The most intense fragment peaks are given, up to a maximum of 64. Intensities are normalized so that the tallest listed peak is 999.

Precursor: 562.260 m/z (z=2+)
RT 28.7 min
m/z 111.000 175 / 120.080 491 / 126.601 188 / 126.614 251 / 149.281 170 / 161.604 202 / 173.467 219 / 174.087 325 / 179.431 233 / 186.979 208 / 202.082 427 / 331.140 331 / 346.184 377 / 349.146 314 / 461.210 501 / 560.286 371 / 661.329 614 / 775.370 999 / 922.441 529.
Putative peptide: NSFNTVN[Deamidated]GGGR (0.99)
Modifications: deamidation on N7; Molecular formula: C45H70N16O18; Share of listed intensity explained: 76%; Backbone bonds with an ion: 6 of 10; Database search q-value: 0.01; Neutral mass: 1122.505 Da
Peak identities:
y4 346.184
y5 461.210
y6 560.286
y7 661.329
y8 775.370
y9 922.441
b2 202.082
b3 349.146
b3-H2O 331.140
a2 174.087
F immonium 120.080

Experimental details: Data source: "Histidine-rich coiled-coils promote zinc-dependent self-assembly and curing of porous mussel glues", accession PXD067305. Species: Mytilus edulis. Protease used: trypsin. The experiment used Orbitrap Fusion as its mass spectrometer.